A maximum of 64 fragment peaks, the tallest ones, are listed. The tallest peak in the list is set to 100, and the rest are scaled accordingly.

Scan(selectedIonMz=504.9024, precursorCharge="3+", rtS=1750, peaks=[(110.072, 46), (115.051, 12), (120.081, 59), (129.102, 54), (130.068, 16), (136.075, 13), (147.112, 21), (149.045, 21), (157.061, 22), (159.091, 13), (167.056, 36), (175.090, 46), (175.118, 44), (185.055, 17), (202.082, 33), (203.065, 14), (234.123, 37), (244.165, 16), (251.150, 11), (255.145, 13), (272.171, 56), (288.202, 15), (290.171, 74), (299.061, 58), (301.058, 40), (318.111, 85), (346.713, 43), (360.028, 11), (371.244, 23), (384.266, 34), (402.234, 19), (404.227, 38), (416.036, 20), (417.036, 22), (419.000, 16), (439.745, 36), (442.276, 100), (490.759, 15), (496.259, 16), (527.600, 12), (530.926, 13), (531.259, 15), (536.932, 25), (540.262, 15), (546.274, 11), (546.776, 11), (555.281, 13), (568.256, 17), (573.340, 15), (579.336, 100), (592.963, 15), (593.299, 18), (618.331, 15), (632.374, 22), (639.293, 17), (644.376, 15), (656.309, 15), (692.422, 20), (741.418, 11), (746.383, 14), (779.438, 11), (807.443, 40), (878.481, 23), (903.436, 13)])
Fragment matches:
120.081 → Imm-F
175.118 → y1
185.055 → b2-17
202.082 → b2
288.202 → y2
490.759 → y8^2
546.274 → y9-18^2
546.776 → y9-18^2 isotope
555.281 → y9^2
632.374 → y5
656.309 → y11^2
779.438 → y6
Matches:
1) SNSDESNFSEKLR - firm, 99%
Modified residues: none
Theoretical neutral mass: 1511.6852 Da
Mass error: +0.1 ppm
Backbone bonds with an ion: 7 of 12
Protein's organism: Homo sapiens
Precursor neutral mass: 1511.685 Da
Order not shown by the fragments: S1-N2, S3-D4, S6-N7, S9-K11

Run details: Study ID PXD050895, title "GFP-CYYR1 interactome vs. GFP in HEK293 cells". Biological source: Homo sapiens. Recorded for this sample: strain: HEK293; material: cell lysate; extract: GFP-Trap affinity pull-down. Proteins were digested with trypsin. Mass spectrometer: Q Exactive HF-X. Fragmentation method: HCD.